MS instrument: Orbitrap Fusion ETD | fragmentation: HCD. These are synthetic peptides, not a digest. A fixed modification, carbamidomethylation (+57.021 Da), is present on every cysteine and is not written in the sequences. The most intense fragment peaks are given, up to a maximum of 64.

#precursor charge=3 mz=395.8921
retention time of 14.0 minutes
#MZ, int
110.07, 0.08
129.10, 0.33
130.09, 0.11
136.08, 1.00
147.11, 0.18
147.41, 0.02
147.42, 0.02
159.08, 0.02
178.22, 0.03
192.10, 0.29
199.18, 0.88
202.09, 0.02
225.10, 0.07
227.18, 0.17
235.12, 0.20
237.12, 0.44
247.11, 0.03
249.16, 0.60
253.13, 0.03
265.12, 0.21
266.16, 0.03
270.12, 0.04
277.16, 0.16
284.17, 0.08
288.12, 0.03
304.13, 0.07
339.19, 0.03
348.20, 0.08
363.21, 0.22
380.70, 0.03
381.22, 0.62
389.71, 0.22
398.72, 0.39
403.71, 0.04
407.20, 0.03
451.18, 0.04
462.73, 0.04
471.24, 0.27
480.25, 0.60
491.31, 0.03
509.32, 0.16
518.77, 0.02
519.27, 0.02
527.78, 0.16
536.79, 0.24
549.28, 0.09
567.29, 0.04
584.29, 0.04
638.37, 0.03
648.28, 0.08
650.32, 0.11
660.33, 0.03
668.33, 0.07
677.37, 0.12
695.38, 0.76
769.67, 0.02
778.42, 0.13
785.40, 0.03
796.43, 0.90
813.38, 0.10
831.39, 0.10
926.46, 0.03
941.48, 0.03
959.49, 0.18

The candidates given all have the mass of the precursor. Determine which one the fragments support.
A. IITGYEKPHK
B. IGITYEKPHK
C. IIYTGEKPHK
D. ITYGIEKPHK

Candidate C. Matched ions (b and y): 10 for A, 7 for B, 13 for C and 7 for D.

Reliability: 99%
Peak labels: 110.07 is Imm-H | 129.10 is y1-H2O | 130.09 is y1-NH3 | 136.08 is Imm-Y | 147.11 is y1 | 159.08 is int(TG) | 199.18 is a2 | 227.18 is b2 | 235.12 is int(PH) | 237.12 is int(YT-CO) | 249.16 is int(IY-CO) | 265.12 is int(YT) | 266.16 is y2-H2O | 277.16 is int(IY) | 284.17 is y2 | 288.12 is int(TGE) | 339.19 is y6-H2O^2 | 348.20 is y6^2 | 363.21 is y3-H2O | 381.22 is y3 | 389.71 is y7-H2O^2 | 398.72 is y7^2 | 451.18 is int(YTGE) | 471.24 is y8-H2O^2 | 480.25 is y8^2 | 491.31 is y4-H2O | 509.32 is y4 | 527.78 is y9-H2O^2 | 536.79 is y9^2 | 638.37 is y5 | 695.38 is y6 | 778.42 is y7-H2O | 796.43 is y7 | 941.48 is y8-H2O | 959.49 is y8